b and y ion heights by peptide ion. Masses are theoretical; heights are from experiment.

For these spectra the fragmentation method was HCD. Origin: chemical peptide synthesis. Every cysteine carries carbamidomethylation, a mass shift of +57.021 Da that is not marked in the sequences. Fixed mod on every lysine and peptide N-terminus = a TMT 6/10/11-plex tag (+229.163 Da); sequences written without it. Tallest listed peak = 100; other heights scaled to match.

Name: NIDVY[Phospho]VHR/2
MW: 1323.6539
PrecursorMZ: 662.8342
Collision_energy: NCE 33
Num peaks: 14
175.119 100 y1
312.178 16 y2
344.213 31 b1
411.246 4 y3
457.297 20 b2
572.324 66 b3
575.778 12 b7^2
671.393 15 b4
753.344 50 y5
868.371 21 y6
914.422 15 b5
981.455 13 y7
1013.491 25 b6
1150.550 28 b7

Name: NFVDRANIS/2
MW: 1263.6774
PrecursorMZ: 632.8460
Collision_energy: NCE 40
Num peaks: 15
106.050 6 y1
219.134 10 y2
344.213 79 b1
431.243 41 b5^2
466.761 11 b6^2
491.282 100 b2
523.783 69 b7^2
560.315 91 y5
580.325 12 b8^2
590.350 92 b3
675.342 15 y6
705.377 87 b4
774.410 14 y7
921.479 23 y8
1046.558 10 b7

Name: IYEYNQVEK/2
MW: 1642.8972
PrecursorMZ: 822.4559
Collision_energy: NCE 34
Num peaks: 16
343.254 100 b1
376.276 74 y1
505.318 62 y2
506.318 56 b2
604.387 33 y3
635.360 64 b3
732.445 17 y4
798.424 26 b4
846.488 34 y5
912.466 27 b5
1009.552 33 y6
1040.525 29 b6
1138.594 19 y7
1139.593 29 b7
1268.636 16 b8
1301.657 41 y8

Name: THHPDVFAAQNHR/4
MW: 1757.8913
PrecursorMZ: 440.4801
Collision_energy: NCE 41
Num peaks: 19
156.593 3 y2^2
175.119 55 y1
303.172 31 b3^2
312.178 7 y2
313.162 4 y5^2
331.218 36 b1
351.698 3 b4^2
409.211 100 b5^2
426.221 22 y3
458.746 22 b6^2
468.277 82 b2
532.280 6 b7^2
554.279 13 y4
567.798 2 b8^2
605.336 42 b3
625.316 14 y5
696.354 14 y6
843.422 9 y7
942.490 4 y8

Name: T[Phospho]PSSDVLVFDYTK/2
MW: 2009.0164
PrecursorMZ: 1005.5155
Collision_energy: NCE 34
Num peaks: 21
376.276 33 y1
411.184 100 b1
477.323 21 y2
595.269 1 b3
640.387 70 y3
755.414 22 y4
797.328 10 b5
800.427 2 y12^2
896.396 5 b6
902.482 37 y5
1001.551 19 y6
1009.480 3 b7
1108.549 3 b8
1114.635 15 y7
1213.703 14 y8
1255.617 1 b9
1328.730 2 y9
1370.644 3 b10
1415.762 5 y10
1502.794 2 y11
1599.847 32 y12

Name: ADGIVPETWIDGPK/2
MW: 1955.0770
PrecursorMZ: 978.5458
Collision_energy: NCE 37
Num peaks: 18
301.207 11 b1
376.276 20 y1
416.234 39 b2
473.256 33 b3
473.328 20 y2
530.350 100 y3
586.340 65 b4
645.377 14 y4
685.408 42 b5
758.461 5 y5
911.504 3 b7
944.540 3 y6
1012.551 3 b8
1045.588 3 y7
1198.631 1 b9
1271.683 11 y9
1370.752 2 y10
1426.742 4 b11

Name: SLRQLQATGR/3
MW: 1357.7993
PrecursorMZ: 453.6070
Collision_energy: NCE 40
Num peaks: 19
175.119 100 y1
232.140 12 y2
293.697 20 b3^2
317.202 28 b1
333.188 16 y3
357.727 11 b4^2
404.225 39 y4
414.269 9 b5^2
430.286 25 b2
465.267 2 y8^2
478.298 23 b6^2
513.817 10 b7^2
532.284 32 y5
564.340 4 b8^2
586.387 15 b3
592.851 10 b9^2
645.368 24 y6
773.426 22 y7
955.589 3 b6

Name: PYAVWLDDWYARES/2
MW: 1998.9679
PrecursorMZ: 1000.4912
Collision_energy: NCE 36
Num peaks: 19
391.194 5 y3
462.231 5 y4
490.286 39 b2
561.323 69 b3
625.294 6 y5
660.392 65 b4
811.373 100 y6
846.471 26 b5
883.449 11 b12^2
926.400 54 y7
947.970 4 b13^2
959.555 12 b6
1041.427 5 y8
1074.582 21 b7
1154.511 9 y9
1189.609 35 b8
1340.591 14 y10
1439.659 6 y11
1510.696 4 y12

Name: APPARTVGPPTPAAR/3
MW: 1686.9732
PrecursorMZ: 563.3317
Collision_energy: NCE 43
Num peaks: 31
175.119 96 y1
207.627 2 y4^2
246.156 7 y2
301.207 99 b1
306.677 5 y6^2
317.193 3 y3
355.203 20 y7^2
361.729 20 b5^2
398.260 30 b2
412.253 4 b6^2
414.246 29 y4
461.787 3 b7^2
490.298 65 b8^2
495.313 2 b3
515.294 5 y5
538.824 13 b9^2
561.823 3 y11^2
566.350 20 b4
587.351 7 b10^2
597.341 2 y12^2
612.346 44 y6
637.875 36 b11^2
645.867 16 y13^2
694.394 64 y14^2
709.399 32 y7
721.919 15 b13^2
757.438 12 b14^2
766.421 100 y8
865.489 16 y9
966.537 13 y10
1274.742 3 b11

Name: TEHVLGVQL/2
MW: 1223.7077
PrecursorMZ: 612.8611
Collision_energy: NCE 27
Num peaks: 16
260.160 34 y2
348.698 16 b4^2
359.229 4 y3
405.240 15 b5^2
416.250 5 y4
433.750 76 b6^2
460.260 3 b2
483.285 52 b7^2
529.334 8 y5
547.314 100 b8^2
597.319 15 b3
628.403 1 y6
696.388 22 b4
809.472 21 b5
866.493 11 b6
965.562 33 b7

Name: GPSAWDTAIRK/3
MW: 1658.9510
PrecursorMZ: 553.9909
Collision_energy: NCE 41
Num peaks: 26
266.692 2 y2^2
287.192 22 b1
323.234 2 y3^2
358.753 5 y4^2
376.276 41 y1
384.244 2 b2
409.276 100 y5^2
466.790 3 y6^2
471.276 18 b3
532.377 3 y2
542.314 55 b4
559.830 3 y7^2
595.348 3 y8^2
638.864 2 y9^2
642.849 4 b10^2
687.391 16 y10^2
728.393 14 b5
817.546 9 y5
843.420 57 b6
932.573 7 y6
944.468 8 b7
1015.505 8 b8
1118.652 8 y7
1128.589 3 b9
1189.689 3 y8
1276.721 7 y9

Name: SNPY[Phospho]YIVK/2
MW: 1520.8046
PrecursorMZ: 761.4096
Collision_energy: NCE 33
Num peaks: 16
317.202 23 b1
376.276 44 y1
431.245 100 b2
475.344 19 y2
528.298 1 b3
546.291 8 y6^2
588.428 9 y3
603.312 2 y7^2
751.492 8 y4
771.328 4 b4
934.391 6 b5
994.521 2 y5
1047.475 7 b6
1091.574 47 y6
1146.543 9 b7
1205.617 6 y7

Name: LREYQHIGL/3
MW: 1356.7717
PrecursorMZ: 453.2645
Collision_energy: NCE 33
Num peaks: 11
132.102 6 y1
189.123 10 y2
250.181 1 b2^2
302.207 2 y3
314.703 1 b3^2
396.234 3 b4^2
460.264 47 b5^2
528.793 100 b6^2
585.335 3 b7^2
613.846 3 b8^2
919.520 9 b5

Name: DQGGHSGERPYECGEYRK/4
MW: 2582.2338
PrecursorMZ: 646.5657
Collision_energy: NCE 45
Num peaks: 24
345.197 55 b1
348.224 61 y3^2
362.682 17 b5^2
376.276 64 y1
406.198 11 b6^2
434.709 7 b7^2
473.256 17 b2
499.230 6 b8^2
521.271 16 y6^2
530.277 37 b3
577.281 11 b9^2
587.299 100 b4
667.324 9 y8^2
695.440 5 y3
707.339 10 b11^2
715.850 37 y9^2
724.358 16 b5
771.860 14 b12^2
811.390 8 b6
886.933 6 y12^2
944.908 12 b15^2
997.454 16 b8
1026.439 9 b16^2
1153.555 10 b9